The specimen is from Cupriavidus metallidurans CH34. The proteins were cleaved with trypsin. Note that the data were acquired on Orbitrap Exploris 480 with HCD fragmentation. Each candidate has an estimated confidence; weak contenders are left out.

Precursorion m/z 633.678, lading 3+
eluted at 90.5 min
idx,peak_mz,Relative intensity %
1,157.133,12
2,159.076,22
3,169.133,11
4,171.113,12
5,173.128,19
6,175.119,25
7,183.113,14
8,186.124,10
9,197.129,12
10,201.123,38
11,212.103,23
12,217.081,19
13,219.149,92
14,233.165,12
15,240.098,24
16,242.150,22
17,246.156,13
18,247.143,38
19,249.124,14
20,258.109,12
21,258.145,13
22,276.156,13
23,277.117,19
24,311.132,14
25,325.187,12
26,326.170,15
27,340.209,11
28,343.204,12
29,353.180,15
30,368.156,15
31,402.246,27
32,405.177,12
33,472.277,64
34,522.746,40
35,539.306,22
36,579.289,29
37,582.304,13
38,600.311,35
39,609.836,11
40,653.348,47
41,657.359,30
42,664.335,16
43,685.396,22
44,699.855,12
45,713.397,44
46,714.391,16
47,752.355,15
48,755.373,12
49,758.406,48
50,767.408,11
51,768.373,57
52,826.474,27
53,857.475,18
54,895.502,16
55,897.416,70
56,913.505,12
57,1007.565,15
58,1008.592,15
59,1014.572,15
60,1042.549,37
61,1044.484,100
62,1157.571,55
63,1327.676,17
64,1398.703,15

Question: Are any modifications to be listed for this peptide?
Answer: No reportable modification.

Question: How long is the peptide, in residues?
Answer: Residue count: 17.

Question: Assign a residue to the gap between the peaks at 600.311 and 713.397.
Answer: The gap comes to 113.086. The residue that fits is leucine or isoleucine (L/I), residue mass 113.084.

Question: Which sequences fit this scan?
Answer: ERLNSILSEVTGQPVEK (0.99)

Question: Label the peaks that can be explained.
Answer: 276.156 [y2]; 472.277 [y4]; 657.359 [y6]; 758.406 [y7]; 857.475 [y8]; 600.311 [b5]; 713.397 [b6]; 826.474 [b7]; 913.505 [b8]; 1042.549 [b9]; 258.145 [y2-18]; 582.304 [b5-18]; 895.502 [b8-18]; 685.396 [a6]; 325.187 [int QPV]; 326.170 [int PVE]

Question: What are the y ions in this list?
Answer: y2, y4, y6, y7 and y8.

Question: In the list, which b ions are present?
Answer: b5, b6, b7, b8 and b9.

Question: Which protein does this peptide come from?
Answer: ATP-dependent Clp protease proteolytic subunit (clpP, Q1LM62), residues 170 to 186.